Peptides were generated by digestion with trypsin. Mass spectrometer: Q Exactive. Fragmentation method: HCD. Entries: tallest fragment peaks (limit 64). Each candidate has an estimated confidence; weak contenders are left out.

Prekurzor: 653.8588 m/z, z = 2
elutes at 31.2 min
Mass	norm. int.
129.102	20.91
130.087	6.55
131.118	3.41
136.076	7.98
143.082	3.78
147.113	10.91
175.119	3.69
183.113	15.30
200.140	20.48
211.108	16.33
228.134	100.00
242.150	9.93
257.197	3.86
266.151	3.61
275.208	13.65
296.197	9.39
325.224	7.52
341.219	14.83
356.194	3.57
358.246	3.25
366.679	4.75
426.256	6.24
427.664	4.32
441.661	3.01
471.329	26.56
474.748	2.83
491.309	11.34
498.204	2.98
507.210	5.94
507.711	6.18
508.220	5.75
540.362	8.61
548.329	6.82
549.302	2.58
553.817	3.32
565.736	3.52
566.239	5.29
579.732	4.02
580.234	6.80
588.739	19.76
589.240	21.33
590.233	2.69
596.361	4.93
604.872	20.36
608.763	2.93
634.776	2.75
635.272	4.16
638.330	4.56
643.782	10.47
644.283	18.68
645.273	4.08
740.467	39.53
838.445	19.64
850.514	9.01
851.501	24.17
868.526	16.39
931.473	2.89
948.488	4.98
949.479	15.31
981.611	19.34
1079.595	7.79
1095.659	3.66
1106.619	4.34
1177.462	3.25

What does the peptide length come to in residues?
Residue count: 11.

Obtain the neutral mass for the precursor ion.
1305.703 Da, the result of (m/z minus 1.00728) times 2.

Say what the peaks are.
147.113,y(1) +K
275.208,y(2) +K
471.329,y(4) +PV
638.330,y(5) +S(+79.97)
838.445,y(7) +SL
1079.595,y(9) +IQ
228.134,b(2) +LN
341.219,b(3) +I
129.102,y(1)-H2O
130.087,y(1)-NH3
257.197,y(2)-H2O
740.467,y(7)-H3PO4
868.526,y(8)-H3PO4
948.488,y(8)-H2O
949.479,y(8)-NH3
474.748,y(8)-H2O^2
981.611,y(9)-H3PO4
491.309,y(9)-H3PO4^2
1095.659,y(10)-H3PO4
548.329,y(10)-H3PO4^2
211.108,b(2)-NH3
200.140,a(2)
604.872,p-H3PO4^2
242.150,IQ internal
325.224,PVK internal
356.194,NIQ internal

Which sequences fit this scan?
{"LNIQSLS(+79.97)PVKK": "98%"}

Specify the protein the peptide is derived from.
Periaxin (PRX, Q9BXM0), residues 127 to 137.